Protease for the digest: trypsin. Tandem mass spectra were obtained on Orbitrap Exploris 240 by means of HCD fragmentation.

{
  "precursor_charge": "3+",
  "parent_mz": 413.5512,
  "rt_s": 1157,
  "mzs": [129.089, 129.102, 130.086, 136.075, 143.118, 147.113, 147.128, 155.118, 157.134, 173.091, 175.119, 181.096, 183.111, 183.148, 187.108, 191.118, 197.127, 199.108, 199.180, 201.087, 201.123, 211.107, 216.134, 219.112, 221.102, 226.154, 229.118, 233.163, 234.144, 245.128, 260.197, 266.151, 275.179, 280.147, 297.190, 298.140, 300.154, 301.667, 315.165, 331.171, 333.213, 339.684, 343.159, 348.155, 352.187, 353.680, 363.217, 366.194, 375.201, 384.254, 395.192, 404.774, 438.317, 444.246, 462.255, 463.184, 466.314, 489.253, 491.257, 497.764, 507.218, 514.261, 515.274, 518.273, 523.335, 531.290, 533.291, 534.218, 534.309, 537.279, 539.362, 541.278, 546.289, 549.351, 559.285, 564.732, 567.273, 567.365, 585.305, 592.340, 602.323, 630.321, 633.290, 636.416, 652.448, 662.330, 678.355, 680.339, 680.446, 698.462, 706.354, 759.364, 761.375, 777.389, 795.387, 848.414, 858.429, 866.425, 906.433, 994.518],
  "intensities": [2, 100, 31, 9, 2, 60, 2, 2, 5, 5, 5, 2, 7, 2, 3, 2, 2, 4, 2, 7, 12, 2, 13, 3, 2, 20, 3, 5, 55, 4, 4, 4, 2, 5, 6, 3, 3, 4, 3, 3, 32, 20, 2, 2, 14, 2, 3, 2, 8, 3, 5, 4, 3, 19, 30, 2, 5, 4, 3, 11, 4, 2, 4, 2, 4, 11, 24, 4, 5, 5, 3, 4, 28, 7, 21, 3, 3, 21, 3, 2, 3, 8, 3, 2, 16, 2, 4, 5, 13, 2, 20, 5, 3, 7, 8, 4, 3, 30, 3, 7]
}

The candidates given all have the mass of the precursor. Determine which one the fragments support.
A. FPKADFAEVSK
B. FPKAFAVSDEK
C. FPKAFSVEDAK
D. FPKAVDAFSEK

FPKADFAEVSK (A). The b and y ions that match come to 17 for A, 7 for B, 9 for C and 7 for D.

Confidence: 99%
Identified fragments:
mz,ion
129.102,y1-H2O
130.086,y1-NH3
147.113,y1
173.091,internal-AE-CO
187.108,internal-VS
191.118,internal-FA-CO
201.087,internal-AE
201.123,internal-EV-CO
211.107,internal-EV-H2O
216.134,y2-H2O
219.112,internal-FA
226.154,internal-PK
229.118,internal-EV
234.144,y2
245.128,b2
280.147,b5++
297.190,internal-PKA
300.154,internal-AEV
315.165,internal-KAD
333.213,y3
348.155,internal-FAE
353.680,b6++
444.246,y4-H2O
462.255,y4
463.184,internal-DFAE
489.253,y9-NH3++
497.764,y9++
531.290,a5
533.291,y5
537.279,y10-H2O++
541.278,b5-H2O
546.289,y10++
559.285,b5
630.321,internal-PKADFA
678.355,a6
706.354,b6
777.389,b7
795.387,y7
848.414,y8-H2O
866.425,y8
906.433,b8
994.518,y9